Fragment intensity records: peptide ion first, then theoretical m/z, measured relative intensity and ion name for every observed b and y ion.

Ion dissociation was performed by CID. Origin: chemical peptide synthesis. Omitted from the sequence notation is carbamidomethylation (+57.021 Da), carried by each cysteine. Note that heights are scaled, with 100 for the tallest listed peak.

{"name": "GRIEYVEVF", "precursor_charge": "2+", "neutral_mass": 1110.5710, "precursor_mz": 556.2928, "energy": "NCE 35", "mzs": [473.753,946.499,847.431,718.388,166.086,265.155,424.219,394.197,527.782,619.320,456.257,493.266,228.632,656.329], "intensities": [100.0,35.0,23.0,13.0,8.0,7.0,7.0,6.0,3.0,3.0,2.0,2.0,1.0,1.0], "label": ["b8^2+","b8","b7","b6","y1","y2","b7^2+","y3","y8^2+","b5","b4","y4","b4^2+","y5"]}

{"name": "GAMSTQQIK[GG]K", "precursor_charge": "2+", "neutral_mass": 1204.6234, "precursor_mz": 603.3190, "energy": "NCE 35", "mzs": [539.290,1059.525,946.532,389.251,473.769,859.500,630.393,502.335,758.452,574.808,817.387,530.266,576.245,430.253,347.138,704.303,448.186,260.106,1077.572,379.730], "intensities": [100.0,80.0,74.0,68.0,51.0,51.0,50.0,48.0,48.0,44.0,30.0,22.0,22.0,21.0,12.0,12.0,11.0,8.0,6.0,2.0], "label": ["y8^2+","b9","y7","y2","y7^2+","y6","y4","y3","y5","y9^2+","b8","b9^2+","b6","y6^2+","b4","b7","b5","b3","y8","y5^2+"]}

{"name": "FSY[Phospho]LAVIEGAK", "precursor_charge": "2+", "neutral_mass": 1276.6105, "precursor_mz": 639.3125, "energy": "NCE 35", "mzs": [517.298,616.366,687.404,1043.517,800.488,404.214,591.221,478.137,761.327,662.259,275.171,1130.549,874.411,235.108,1131.512,1003.454,1060.475,218.150,522.262], "intensities": [100.0,96.0,88.0,73.0,57.0,32.0,32.0,31.0,23.0,20.0,16.0,16.0,13.0,8.0,7.0,6.0,2.0,1.0,1.0], "label": ["y5","y6","y7","y9","y8","y4","b4","b3","b6","b5","y3","y10","b7","b2","b10","b8","b9","y2","y9^2+"]}

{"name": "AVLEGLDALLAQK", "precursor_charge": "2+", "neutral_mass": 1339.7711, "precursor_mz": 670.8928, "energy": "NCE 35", "mzs": [585.840,459.293,882.493,928.546,995.577,758.441,346.208,1057.589,583.345,1066.614,572.377,1194.673,643.414,769.409,413.239,1170.673,871.525,698.372,284.197,275.171,470.261,529.298,635.374], "intensities": [100.0,69.0,66.0,62.0,60.0,50.0,42.0,33.0,26.0,25.0,24.0,22.0,20.0,18.0,16.0,16.0,14.0,13.0,10.0,8.0,4.0,4.0,1.0], "label": ["y11^2+","y4","b9","y9","b10","y7","y3","y10","b6","b11","y5","b12","y6","b8","b4","y11","y8","b7","b3","y2","b5","y10^2+","y12^2+"]}

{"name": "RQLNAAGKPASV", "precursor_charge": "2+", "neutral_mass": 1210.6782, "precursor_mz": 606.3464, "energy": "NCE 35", "mzs": [839.485,373.208,547.807,583.331,504.291,558.325,468.772,654.368,711.390,512.294,501.303,398.251,205.118,285.167,464.267,629.362,927.526,1007.574,1055.584,1094.607,356.198], "intensities": [100.0,34.0,27.0,23.0,19.0,17.0,15.0,15.0,11.0,8.0,6.0,4.0,3.0,2.0,2.0,2.0,2.0,2.0,2.0,2.0,1.0], "label": ["b8","y4","b11^2+","b5","b10^2+","y6","b9^2+","b6","b7","b4","y5","b3","y2","b2","y10^2+","y7","y10","b10","y11","b11","b7^2+"]}

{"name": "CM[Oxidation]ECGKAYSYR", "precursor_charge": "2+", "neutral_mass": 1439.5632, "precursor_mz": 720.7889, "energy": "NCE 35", "mzs": [659.315,588.278,1133.504,1004.462,844.431,425.214,640.774,1016.363,437.116,567.256,338.182,654.168,782.263,308.073,597.147,787.410,853.300,502.735,633.733,1266.459,1103.396], "intensities": [100.0,66.7,63.3,53.3,46.7,40.0,33.3,23.3,20.0,20.0,16.7,16.7,13.3,10.0,10.0,10.0,10.0,6.7,6.7,6.7,3.3], "label": ["y5","y4","y9","y8","y7","y3","y10^2+","b8","b3","y9^2+","y2","b5","b6","b2","b4","y6","b7","y8^2+","b10^2+","b10","b9"]}

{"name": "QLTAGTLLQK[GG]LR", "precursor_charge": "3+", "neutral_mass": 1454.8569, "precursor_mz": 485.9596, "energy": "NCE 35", "mzs": [521.822,658.399,386.245,530.341,557.341,288.203,607.864,329.703,442.787,771.484,685.388,175.119,242.150,265.674,493.311,641.380,343.198,584.838,471.256,572.304,664.406,798.472,926.531,884.568], "intensities": [100.0,74.0,59.0,48.0,43.0,40.0,37.0,20.0,20.0,14.0,12.0,11.0,9.0,7.0,4.0,4.0,3.0,3.0,2.0,2.0,2.0,2.0,2.0,1.0], "label": ["y8^2+","y4","y5^2+","y3","y9^2+","y2","y10^2+","y4^2+","y6^2+","y5","b7","y1","b2","y3^2+","y7^2+","b11^2+","b3","b10^2+","b5","b6","y11^2+","b8","b9","y6"]}

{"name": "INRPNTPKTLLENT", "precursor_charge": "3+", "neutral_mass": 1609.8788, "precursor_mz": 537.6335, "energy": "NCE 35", "mzs": [746.418,689.396,690.367,624.875,511.791,692.383,696.379,568.333,348.693,384.235,409.735,228.134,234.108,363.151,458.261,476.235,481.288,508.785,461.267], "intensities": [100.0,75.5,68.9,26.7,22.2,17.8,13.3,11.1,6.7,6.7,6.7,4.4,4.4,4.4,4.4,4.4,4.4,4.4,2.2], "label": ["b13^2+","b12^2+","y6","b11^2+","b9^2+","y12^2+","b6","b10^2+","b6^2+","b3","y7^2+","b2","y2","y3","y8^2+","y4","b4","y9^2+","b8^2+"]}

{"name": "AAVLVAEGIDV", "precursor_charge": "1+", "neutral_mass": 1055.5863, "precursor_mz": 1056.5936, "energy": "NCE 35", "mzs": [824.488,939.515,711.404,654.382,525.340,454.302,603.298,532.261,815.451,355.234,914.519], "intensities": [100.0,53.0,32.0,14.0,6.0,4.0,4.0,2.0,2.0,1.0,1.0], "label": ["b9","b10","b8","b7","b6","b5","y6","y5","y8","b4","y9"]}

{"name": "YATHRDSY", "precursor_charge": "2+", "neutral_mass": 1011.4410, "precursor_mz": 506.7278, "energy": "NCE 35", "mzs": [389.678,778.348,425.196,416.191,677.300,540.241,235.108,339.154,372.675,849.385,336.155,744.342,269.113,473.214,629.315,182.081,831.374,384.140], "intensities": [100.0,56.2,46.2,43.8,36.3,25.0,18.8,17.5,8.8,8.8,7.5,7.5,6.2,5.0,5.0,3.8,3.8,2.5], "label": ["y6^2+","y6","y7^2+","b7^2+","y5","y4","b2","y5^2+","b6^2+","y7","b3","b6","y2","b4","b5","y1","b7","y3"]}

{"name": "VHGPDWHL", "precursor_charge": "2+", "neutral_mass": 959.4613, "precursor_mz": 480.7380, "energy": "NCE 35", "mzs": [724.341,237.135,431.204,415.191,455.240,506.236,294.156,667.320,269.161,692.315,829.374], "intensities": [100.0,70.0,58.0,53.0,51.0,45.0,10.0,10.0,5.0,4.0,2.0], "label": ["y6","b2","y7^2+","b7^2+","y3","b5","b3","y5","y2","b6","b7"]}

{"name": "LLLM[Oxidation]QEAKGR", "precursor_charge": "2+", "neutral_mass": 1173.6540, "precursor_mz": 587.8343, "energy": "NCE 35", "mzs": [474.750,531.292,688.374,835.409,948.493,431.272,560.315,418.208,227.175,232.140,360.235,340.259,815.433], "intensities": [100.0,33.3,33.3,28.6,28.6,23.8,23.8,19.0,14.3,14.3,9.5,4.8,4.8], "label": ["y8^2+","y9^2+","y6","y7","y8","y4","y5","y7^2+","b2","y2","y3","b3","b7"]}